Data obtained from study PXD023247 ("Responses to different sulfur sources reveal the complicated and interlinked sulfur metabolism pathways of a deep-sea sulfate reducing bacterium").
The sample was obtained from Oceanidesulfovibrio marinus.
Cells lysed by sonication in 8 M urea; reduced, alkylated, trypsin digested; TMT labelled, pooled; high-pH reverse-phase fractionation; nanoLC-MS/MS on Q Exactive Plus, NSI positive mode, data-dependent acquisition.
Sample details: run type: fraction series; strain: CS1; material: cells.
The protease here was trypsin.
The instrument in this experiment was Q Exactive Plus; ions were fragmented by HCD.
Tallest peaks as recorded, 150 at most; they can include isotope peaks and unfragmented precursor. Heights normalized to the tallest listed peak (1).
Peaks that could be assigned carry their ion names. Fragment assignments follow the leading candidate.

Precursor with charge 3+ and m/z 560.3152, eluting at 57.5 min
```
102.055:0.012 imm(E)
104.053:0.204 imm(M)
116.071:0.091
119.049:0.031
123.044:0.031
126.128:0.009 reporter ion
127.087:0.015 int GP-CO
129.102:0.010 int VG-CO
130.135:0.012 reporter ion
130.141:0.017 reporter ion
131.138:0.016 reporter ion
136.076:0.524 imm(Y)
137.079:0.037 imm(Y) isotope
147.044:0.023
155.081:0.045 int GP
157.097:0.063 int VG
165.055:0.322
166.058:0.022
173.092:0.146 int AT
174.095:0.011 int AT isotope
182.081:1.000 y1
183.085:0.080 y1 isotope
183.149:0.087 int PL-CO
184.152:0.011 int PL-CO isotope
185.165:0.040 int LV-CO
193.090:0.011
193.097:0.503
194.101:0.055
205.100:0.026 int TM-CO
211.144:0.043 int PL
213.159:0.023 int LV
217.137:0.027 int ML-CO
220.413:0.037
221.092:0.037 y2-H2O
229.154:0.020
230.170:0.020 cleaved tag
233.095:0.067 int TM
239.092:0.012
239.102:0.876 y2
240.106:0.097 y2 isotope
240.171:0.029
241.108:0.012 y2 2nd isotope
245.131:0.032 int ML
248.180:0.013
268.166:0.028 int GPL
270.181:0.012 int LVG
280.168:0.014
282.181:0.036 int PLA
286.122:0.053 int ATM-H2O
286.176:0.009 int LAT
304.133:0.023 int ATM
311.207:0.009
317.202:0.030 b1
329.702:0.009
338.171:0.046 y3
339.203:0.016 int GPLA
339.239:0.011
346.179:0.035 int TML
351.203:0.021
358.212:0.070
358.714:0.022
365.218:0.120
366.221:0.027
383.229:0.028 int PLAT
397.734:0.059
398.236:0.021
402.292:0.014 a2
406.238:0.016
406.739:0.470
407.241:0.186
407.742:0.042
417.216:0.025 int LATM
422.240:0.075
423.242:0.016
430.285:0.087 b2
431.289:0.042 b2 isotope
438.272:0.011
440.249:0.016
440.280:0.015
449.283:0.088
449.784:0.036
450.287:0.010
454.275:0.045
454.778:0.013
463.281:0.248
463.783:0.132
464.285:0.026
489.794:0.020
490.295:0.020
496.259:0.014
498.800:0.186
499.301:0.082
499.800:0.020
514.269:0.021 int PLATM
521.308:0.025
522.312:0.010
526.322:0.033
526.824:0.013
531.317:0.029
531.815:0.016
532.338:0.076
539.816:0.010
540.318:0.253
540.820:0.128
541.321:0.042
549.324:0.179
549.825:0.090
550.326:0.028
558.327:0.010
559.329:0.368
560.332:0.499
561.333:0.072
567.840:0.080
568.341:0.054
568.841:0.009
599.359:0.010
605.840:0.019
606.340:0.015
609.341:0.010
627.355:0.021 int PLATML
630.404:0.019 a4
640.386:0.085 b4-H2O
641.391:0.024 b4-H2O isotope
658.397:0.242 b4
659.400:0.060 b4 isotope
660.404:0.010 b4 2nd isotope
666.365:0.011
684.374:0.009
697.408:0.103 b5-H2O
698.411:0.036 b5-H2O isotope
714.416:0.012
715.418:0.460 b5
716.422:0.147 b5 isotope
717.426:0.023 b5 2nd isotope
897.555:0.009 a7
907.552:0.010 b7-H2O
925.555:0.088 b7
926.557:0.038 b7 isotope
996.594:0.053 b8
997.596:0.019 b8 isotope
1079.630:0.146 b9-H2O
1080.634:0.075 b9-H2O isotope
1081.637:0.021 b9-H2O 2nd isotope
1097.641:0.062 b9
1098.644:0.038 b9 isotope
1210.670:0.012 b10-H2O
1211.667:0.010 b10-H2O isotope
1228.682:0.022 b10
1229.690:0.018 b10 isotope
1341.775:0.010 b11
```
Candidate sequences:
  [+229.1629]-SIEVGPLATMLVGY (prob. 99%)
Modified residues: a TMT 6/10/11-plex tag on the N-terminus
Formula: C74[13C]4H128N15[15N]O22S
Calculated mass: 1677.9214 Da
Precursor error: +1.4 ppm
Share of listed intensity explained: 52%
Bond coverage: 11 of 13
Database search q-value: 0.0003
From protein: Periplasmic [NiFe] hydrogenase large subunit (DQK91_07035, A0A6P1ZIP9)
Organism: Oceanidesulfovibrio marinus
Precursor neutral mass: 1677.924 Da
Termini: one end was not made by the enzyme